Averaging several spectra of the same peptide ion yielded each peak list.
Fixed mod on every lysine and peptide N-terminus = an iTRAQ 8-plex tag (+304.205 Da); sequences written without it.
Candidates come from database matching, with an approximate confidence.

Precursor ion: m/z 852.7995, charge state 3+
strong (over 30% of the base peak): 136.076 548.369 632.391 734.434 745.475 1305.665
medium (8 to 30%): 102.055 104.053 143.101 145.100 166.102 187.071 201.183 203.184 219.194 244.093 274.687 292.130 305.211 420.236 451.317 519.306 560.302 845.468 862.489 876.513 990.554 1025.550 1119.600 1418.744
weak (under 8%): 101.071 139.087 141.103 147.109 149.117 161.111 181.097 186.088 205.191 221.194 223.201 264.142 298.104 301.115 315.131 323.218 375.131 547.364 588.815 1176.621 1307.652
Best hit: DVLLMNEGELLYQGEPK (high, 99%)
Mods: only the fixed ones
Chemical formula: C100[13C]14H186N26[15N]2O35S
Share of listed intensity explained: 77%
Organism: Escherichia coli
Residues whose order the peaks leave open: G14-E15
Peaks accounted for:
548.369 → y2
136.076 → Imm-Y
745.475 → b4
632.391 → b3
1305.665 → b9
734.434 → y4
420.236 → b1
876.513 → b5
519.306 → b2
451.317 → y1
104.053 → Imm-M
102.055 → Imm-E
990.554 → b6
1418.744 → b10
1025.550 → y6
292.130 → int YQ
305.211 → whole tag
244.093 → int NE
845.468 → y5-NH3
187.071 → int EG
1119.600 → b7
862.489 → y5
274.687 → y2(2+)
301.115 → int NEG
186.088 → int QG
375.131 → int MNE
101.071 → Imm-Q
1176.621 → b8
315.131 → int QGE

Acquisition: The sample was sourced from Escherichia coli. Acquired with HCD fragmentation.